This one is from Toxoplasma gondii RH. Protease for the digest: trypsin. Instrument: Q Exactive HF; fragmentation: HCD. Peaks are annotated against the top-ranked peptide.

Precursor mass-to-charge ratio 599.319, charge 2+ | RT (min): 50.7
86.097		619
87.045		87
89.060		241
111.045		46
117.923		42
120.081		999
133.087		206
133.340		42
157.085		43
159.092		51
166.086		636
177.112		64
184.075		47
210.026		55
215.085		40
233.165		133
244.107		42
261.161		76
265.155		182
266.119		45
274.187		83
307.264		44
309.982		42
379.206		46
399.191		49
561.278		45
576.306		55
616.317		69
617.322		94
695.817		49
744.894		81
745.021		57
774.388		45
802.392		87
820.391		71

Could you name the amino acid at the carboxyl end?
Phenylalanine (F).

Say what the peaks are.
86.097 (immonium L/I); 120.081 (immonium F); 159.092 (immonium W); 166.086 (y1); 233.165 (a2); 244.107 (internal GW); 261.161 (b2); 265.155 (y2); 561.278 (b5); 802.392 (b8-H2O); 820.391 (b8)

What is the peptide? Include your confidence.
FLGWGSTAIVF (prob. 0.99)

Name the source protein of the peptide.
Rhoptry kinase family protein ROP29 (BN1205_089705, A0A0F7V045), residues 264 to 274; the same sequence is also encoded elsewhere (other genes: 2).